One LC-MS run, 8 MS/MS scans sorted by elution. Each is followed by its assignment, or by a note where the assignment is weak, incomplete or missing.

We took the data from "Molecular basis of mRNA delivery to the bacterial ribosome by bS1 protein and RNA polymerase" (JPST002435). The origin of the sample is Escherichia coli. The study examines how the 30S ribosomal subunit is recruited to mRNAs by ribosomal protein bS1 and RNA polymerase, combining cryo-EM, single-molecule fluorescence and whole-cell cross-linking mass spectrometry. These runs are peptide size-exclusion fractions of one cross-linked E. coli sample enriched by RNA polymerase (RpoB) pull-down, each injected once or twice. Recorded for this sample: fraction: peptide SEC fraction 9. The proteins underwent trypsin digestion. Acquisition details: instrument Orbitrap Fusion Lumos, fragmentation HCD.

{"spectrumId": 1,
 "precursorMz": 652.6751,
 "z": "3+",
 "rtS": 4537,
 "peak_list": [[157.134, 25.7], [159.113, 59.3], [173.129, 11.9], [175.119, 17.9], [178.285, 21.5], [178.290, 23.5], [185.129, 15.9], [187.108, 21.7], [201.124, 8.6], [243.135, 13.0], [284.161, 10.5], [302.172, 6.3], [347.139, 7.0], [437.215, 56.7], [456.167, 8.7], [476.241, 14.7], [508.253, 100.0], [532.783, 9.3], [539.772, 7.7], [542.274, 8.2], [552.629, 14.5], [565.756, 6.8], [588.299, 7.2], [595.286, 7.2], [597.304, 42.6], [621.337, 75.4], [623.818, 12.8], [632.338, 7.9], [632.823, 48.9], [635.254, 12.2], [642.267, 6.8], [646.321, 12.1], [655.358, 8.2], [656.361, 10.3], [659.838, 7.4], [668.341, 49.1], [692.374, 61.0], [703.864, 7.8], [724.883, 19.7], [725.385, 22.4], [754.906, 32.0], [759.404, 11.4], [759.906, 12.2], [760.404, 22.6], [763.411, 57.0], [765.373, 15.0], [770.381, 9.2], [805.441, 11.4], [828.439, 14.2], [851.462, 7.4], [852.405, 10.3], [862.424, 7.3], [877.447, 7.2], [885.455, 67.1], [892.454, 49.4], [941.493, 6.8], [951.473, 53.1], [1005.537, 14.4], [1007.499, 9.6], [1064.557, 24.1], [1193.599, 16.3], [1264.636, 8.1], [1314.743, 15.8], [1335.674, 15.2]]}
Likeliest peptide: SVC(cam)SAHPLVIEAALAFDR
Posterior probability: 0.99
Runners-up: none
Precursor error: +5.1 ppm
Share of listed intensity explained: 77%
What each peak is: int AL-CO 157.134; a2+ 159.113; y1+ 175.119; int AL 185.129; b2+ 187.108; int IE 243.135; b3+ 347.139; y3+ 437.215; int C(cam)SAH 456.167; b9++ 476.241; y4+ 508.253; b10++ 532.783; b11-H2O++ 588.299; b11++ 597.304; y5+ 621.337; b12-H2O++ 623.818; b12++ 632.823; b6+ 642.267; b13++ 668.341; y6+ 692.374; b14++ 724.883; b14++ isotope 725.385; b15++ 760.404; y7+ 763.411; y15++ 805.441; b8+ 852.405; y16++ 885.455; y8+ 892.454; b9+ 951.473; y9+ 1005.537; b10+ 1064.557; b11+ 1193.599; b12+ 1264.636; y12+ 1314.743; b13+ 1335.674

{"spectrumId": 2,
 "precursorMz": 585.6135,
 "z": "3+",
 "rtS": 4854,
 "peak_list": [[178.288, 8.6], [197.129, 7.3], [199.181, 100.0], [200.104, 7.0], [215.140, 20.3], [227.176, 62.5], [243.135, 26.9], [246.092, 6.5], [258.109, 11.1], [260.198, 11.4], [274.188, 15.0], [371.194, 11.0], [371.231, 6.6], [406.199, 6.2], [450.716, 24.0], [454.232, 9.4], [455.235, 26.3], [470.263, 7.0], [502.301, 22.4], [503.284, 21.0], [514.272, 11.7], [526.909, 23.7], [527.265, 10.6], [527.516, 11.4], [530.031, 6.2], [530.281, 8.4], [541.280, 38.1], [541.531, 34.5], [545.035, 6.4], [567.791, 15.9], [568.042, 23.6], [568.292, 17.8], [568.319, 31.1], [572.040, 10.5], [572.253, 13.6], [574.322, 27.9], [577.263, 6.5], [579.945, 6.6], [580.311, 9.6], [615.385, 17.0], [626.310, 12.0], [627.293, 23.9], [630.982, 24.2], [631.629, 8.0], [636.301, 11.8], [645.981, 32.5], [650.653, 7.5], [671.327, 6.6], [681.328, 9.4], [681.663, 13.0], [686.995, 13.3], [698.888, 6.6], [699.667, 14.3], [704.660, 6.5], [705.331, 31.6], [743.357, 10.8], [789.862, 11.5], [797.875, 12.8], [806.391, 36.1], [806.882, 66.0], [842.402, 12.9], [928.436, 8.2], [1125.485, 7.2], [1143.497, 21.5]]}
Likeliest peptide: AAGAELVGMEDLADQIK and an aluminium ion in place of three protons (+23.958 Da), position not fixed by the fragments
Posterior probability: 0.40
Runners-up: none
What each peak is: b3+ 200.104; int GAE 258.109; y2+ 260.198; int GAEL 371.194; y3-NH3+ 371.231; y4+ 503.284; y10++ 572.253; y5+ 574.322; parent-NH3+++ 579.945; y15-H2O++ 797.875; y15++ 806.882; y16++ 842.402; y10-H2O+ 1125.485; y10+ 1143.497

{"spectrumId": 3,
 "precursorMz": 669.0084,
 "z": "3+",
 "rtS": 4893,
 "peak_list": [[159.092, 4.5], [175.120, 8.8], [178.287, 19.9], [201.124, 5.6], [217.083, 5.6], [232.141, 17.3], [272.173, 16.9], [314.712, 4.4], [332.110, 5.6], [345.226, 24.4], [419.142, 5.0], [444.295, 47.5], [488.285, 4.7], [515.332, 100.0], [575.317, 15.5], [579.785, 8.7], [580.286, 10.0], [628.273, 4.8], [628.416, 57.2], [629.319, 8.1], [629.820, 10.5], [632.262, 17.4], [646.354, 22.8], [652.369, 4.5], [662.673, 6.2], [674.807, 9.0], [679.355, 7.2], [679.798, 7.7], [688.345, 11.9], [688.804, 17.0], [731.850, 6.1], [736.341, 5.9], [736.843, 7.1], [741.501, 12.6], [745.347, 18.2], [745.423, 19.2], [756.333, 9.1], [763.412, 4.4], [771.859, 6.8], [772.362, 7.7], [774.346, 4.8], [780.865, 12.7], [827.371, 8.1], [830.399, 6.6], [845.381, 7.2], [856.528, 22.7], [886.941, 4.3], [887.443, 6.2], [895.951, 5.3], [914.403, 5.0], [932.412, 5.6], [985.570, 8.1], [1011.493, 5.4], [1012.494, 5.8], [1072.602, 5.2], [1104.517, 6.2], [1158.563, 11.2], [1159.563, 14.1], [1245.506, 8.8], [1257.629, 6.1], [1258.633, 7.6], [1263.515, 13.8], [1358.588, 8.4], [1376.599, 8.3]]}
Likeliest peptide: ESDKWGAASSEDLLAVIGR as its M+1 isotope
Posterior probability: 0.99
Runners-up: none
Share of listed intensity explained: 68%
What each peak is: imm W 159.092; y1+ 175.120; b2+ 217.083; y2+ 232.141; y6++ 314.712; b3+ 332.110; y3+ 345.226; int SSED 419.142; y4+ 444.295; y5+ 515.332; b5-H2O+ 628.273; y6+ 628.416; b12++ 632.262; parent-H2O+++ 662.673; b13-H2O++ 679.798; b13++ 688.804; b14-H2O++ 736.341; b14-H2O++ isotope 736.843; y7+ 741.501; b14++ 745.347; b7-H2O+ 756.333; b15-H2O++ 771.859; b15-H2O++ isotope 772.362; b7+ 774.346; b15++ 780.865; b8-H2O+ 827.371; b16++ 830.399; b8+ 845.381; y8+ 856.528; b17++ 886.941; b17++ isotope 887.443; b9-H2O+ 914.403; b9+ 932.412; y9+ 985.570; y10+ 1072.602; b12-H2O+ 1245.506; b12+ 1263.515; b13-H2O+ 1358.588; b13+ 1376.599

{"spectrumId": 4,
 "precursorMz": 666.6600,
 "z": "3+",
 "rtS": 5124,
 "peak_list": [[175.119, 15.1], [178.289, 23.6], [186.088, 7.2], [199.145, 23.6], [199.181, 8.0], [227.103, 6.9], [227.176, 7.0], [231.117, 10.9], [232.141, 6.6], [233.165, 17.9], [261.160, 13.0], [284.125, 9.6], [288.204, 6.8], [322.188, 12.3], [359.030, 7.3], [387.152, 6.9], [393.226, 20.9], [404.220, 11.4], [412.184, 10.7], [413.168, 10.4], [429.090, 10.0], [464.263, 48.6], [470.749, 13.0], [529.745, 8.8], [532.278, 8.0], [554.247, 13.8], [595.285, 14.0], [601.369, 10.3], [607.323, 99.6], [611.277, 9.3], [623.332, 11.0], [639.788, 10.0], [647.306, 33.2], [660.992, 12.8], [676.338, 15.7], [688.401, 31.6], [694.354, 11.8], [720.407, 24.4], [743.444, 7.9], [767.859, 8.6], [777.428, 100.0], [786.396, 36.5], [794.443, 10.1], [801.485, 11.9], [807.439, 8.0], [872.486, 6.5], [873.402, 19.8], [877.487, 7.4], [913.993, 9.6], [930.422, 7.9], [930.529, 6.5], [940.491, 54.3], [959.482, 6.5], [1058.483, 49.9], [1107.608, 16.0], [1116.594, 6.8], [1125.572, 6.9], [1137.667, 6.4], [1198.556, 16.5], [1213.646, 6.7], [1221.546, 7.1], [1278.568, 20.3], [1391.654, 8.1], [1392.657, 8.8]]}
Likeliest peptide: FIE(me)QDPEGQYGLE(me)AAFR
Posterior probability: 0.90
Runners-up: none
Precursor error: +2.6 ppm
Share of listed intensity explained: 61%
What each peak is: y1+ 175.119; int GQ 186.088; int PE 227.103; a2+ 233.165; b2+ 261.160; int PEG 284.125; y2+ 322.188; int E(me)QD 387.152; y3+ 393.226; b3+ 404.220; int PEGQ 412.184; y4+ 464.263; y8++ 470.749; b4+ 532.278; y5+ 607.323; b5+ 647.306; y12++ 676.338; y6+ 720.407; y7+ 777.428; b7+ 873.402; b8+ 930.422; y8+ 940.491; b9+ 1058.483; y10+ 1125.572; b10+ 1221.546; b11+ 1278.568; b12+ 1391.654; b12+ isotope 1392.657

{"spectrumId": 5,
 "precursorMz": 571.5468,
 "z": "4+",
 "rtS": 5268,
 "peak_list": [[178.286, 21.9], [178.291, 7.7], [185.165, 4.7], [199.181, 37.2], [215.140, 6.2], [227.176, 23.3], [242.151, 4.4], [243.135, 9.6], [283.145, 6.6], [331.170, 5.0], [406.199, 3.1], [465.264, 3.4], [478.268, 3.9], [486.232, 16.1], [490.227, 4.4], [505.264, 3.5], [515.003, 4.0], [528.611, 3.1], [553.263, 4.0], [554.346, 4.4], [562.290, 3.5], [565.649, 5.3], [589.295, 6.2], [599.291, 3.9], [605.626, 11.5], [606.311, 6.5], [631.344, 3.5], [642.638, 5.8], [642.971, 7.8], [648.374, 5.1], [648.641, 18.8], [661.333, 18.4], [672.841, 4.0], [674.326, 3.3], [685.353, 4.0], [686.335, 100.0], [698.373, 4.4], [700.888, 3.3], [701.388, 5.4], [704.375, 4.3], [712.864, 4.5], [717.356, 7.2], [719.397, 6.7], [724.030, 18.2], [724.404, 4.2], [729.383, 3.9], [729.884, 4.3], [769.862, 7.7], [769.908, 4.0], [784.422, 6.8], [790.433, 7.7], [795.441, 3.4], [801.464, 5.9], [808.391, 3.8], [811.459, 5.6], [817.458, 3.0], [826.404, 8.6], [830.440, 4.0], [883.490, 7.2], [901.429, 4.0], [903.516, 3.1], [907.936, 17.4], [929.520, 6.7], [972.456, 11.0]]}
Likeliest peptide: LLLEYLEEKYEE(me)HLYER
Posterior probability: 0.15
Runners-up: LLLEYLE(me)EKYEEHLYER, probability 0.15; LLLEYLEEKYE(me)EHLYER, probability 0.15; LLLEYLEE(me)KYEEHLYER, probability 0.15
Too few site-determining ions to place the modification firmly.
What each peak is (best match): a2+ 199.181; int LE-CO 215.140; b2+ 227.176; int LE 243.135; int LEY 406.199; y7-H2O++ 486.232; y15++++ 515.003; y13+++ 605.626; y14+++ 648.641; y15+++ 686.335; y16+++ 724.030; y11++ 769.862; y12++ 826.404; y13++ 907.936; y14++ 972.456

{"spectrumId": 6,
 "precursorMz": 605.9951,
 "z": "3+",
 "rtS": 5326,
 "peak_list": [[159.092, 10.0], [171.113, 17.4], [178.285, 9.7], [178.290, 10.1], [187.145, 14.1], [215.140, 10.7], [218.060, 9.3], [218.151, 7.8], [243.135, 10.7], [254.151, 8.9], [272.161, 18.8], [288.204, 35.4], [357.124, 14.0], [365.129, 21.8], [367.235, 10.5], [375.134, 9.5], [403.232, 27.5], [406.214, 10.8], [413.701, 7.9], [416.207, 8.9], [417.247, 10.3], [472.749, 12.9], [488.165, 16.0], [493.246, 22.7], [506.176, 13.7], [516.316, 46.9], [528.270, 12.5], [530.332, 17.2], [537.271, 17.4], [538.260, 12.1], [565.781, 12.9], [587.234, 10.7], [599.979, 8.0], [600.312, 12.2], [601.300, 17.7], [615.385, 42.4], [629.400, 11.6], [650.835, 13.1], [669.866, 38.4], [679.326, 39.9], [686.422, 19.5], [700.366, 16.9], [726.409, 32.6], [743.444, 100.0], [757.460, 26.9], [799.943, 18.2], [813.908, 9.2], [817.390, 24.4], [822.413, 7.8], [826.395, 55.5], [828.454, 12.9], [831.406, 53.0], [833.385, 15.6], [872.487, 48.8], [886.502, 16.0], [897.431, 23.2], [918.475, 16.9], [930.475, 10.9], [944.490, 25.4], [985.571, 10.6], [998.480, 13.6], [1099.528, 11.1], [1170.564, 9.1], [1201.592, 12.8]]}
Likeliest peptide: ERAE(me)ISMLEGAVLDIR
Posterior probability: 0.35
Runners-up: E(me)RAEISMLEGAVLDIR, probability 0.35; ER(me)AEISMLEGAVLDIR, probability 0.15
Too few site-determining ions to place the modification firmly.
What each peak is (best match): int AV 171.113; int LE-CO 215.140; int LE 243.135; y2+ 288.204; y3+ 403.232; b7++ 416.207; b8++ 472.749; y4+ 516.316; b9-H2O++ 528.270; b9++ 537.271; b10++ 565.781; b11++ 601.300; y5+ 615.385; b12++ 650.835; y6+ 686.422; b6+ 700.366; y7+ 743.444; b7+ 831.406; y8+ 872.487; b8+ 944.490; y9+ 985.571; b11+ 1201.592

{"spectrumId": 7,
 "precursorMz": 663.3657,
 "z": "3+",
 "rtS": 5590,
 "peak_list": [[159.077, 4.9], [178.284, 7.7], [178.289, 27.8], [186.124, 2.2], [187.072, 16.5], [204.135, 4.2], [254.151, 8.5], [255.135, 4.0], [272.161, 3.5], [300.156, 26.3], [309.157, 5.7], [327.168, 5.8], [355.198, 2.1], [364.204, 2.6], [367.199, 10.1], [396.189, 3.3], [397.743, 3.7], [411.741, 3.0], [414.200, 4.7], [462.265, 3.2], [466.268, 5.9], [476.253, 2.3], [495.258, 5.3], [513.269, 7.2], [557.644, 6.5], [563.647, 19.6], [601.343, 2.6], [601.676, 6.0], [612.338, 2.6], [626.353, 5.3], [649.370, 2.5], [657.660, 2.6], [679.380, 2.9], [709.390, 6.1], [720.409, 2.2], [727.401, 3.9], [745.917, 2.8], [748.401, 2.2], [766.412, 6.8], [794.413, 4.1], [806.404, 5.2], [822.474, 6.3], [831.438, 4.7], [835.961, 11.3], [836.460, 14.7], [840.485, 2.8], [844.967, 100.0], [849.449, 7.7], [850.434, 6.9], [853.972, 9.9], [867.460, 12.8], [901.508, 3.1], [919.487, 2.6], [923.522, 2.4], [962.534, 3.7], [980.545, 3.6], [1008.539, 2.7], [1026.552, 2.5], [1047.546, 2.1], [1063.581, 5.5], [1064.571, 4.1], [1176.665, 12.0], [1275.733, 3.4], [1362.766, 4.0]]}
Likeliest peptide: DAIPTQSVLT(-h2o)ITSNVVYGK
Posterior probability: 0.70
Runners-up: DAIPTQSVLTIT(-h2o)SNVVYGK, probability 0.15
Too few site-determining ions to place the modification firmly.
What each peak is (best match): a2+ 159.077; y2-H2O+ 186.124; b2+ 187.072; y2+ 204.135; a3+ 272.161; b3+ 300.156; int PTQ-H2O 309.157; int PTQ 327.168; y3+ 367.199; int PTQS 414.200; y4+ 466.268; int NVVY 476.253; int PTQSV 513.269; y16+++ 563.647; y17+++ 601.343; int PTQSVL 626.353; y6+ 679.380; y14++ 745.917; y7-H2O+ 748.401; y7+ 766.412; b8-H2O+ 794.413; y16-H2O++ 835.961; y16-NH3++ 836.460; y16++ 844.967; y8-H2O+ 849.449; y8-NH3+ 850.434; y8+ 867.460; y17++ 901.508; y9-H2O+ 962.534; y9+ 980.545; b10+ 1008.539; y10+ 1063.581; y11+ 1176.665; y12+ 1275.733; y13+ 1362.766

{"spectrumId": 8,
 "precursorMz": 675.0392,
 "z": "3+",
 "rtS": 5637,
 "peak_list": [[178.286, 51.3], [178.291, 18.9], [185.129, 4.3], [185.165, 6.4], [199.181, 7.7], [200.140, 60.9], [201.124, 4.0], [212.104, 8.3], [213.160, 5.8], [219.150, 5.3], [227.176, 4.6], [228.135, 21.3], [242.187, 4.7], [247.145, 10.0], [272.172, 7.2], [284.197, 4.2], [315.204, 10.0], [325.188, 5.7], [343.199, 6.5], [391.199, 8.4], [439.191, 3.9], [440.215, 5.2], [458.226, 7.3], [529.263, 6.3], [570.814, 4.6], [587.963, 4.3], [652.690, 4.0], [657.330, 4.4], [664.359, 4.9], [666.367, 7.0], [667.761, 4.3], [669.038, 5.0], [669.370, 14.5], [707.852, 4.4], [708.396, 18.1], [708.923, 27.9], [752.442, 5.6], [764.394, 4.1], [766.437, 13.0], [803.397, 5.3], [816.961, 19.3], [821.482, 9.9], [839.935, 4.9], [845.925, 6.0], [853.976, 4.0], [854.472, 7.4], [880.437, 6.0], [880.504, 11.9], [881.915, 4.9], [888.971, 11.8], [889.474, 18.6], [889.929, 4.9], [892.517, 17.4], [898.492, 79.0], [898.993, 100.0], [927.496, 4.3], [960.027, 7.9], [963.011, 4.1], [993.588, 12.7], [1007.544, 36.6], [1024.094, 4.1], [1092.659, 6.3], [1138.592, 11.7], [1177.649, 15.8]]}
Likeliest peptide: NIYTDPLNVLQAE(me)LLHR
Posterior probability: 0.80
Runners-up: none
What each peak is: a2+ 200.140; b2+ 228.135; int PLN 325.188; b3+ 391.199; int DPLN 440.215; parent-H2O+++ 669.038; parent-NH3+++ 669.370; y12++ 708.923; y6+ 752.442; y13++ 766.437; y14++ 816.961; y7+ 880.504; y15++ 898.492; y15++ isotope 898.993; y8+ 993.588; y9+ 1092.659